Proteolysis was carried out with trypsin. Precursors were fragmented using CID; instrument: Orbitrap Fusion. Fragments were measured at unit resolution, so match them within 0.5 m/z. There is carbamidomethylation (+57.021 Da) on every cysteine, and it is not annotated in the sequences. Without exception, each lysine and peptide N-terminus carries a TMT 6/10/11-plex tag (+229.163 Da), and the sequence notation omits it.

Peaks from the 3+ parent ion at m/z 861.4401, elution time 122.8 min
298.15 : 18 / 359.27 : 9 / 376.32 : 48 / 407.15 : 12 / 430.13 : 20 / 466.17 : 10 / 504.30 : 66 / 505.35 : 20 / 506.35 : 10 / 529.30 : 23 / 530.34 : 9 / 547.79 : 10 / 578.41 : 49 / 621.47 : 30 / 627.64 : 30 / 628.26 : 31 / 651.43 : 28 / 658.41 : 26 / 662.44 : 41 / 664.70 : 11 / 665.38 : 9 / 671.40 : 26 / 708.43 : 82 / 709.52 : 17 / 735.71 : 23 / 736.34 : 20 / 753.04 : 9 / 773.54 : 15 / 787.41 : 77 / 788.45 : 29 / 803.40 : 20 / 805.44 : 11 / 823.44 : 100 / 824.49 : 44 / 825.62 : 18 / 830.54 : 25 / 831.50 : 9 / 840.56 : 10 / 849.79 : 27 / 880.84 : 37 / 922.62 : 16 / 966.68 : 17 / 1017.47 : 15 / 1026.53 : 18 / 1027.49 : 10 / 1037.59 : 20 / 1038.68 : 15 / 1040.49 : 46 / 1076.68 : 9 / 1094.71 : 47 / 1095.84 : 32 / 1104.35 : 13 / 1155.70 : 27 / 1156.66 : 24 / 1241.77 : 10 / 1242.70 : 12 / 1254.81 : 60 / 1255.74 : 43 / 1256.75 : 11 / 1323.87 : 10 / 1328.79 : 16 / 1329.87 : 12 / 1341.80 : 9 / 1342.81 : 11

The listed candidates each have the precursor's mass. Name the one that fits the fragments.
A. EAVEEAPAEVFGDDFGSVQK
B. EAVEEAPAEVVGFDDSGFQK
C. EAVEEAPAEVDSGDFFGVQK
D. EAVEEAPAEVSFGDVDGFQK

D, peptide EAVEEAPAEVSFGDVDGFQK. Matched b and y ions per candidate: 15 for A, 16 for B, 14 for C and 23 for D.

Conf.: secure, 99%
Labelled peaks: 376.32 y1+ +K; 504.30 y2+ +Q; 651.43 y3+ +F; 708.43 y4+ +G; 823.44 y5+ +D; 922.62 y6+ +V; 1037.59 y7+ +D; 1094.71 y8+ +G; 547.79 y8++; 1241.77 y9+ +F; 621.47 y9++; 1328.79 y10+ +S; 359.27 b1+ +E; 529.30 b3+ +AV; 658.41 b4+ +E; 787.41 b5+ +E; 1026.53 b8+ +APA; 1155.70 b9+ +E; 578.41 b9++; 1254.81 b10+ +V; 628.26 b10++; 1341.80 b11+ +S; 671.40 b11++; 773.54 b13++ +FG; 880.84 b15++ +DV; 966.68 b17++ +DG; 1040.49 b18++ +F; 662.44 b11-H2O++; 805.44 y5-H2O+ or y13-H2O++; 1104.35 b19++ or y19-NH3++; 505.35 y2+ isotope; 530.34 b3+ isotope; 709.52 y4+ isotope; 788.45 b5+ isotope; 824.49 y5+ isotope; 1038.68 y7+ isotope; 1095.84 y8+ isotope; 1156.66 b9+ isotope; 1255.74 b10+ isotope; 1329.87 y10+ isotope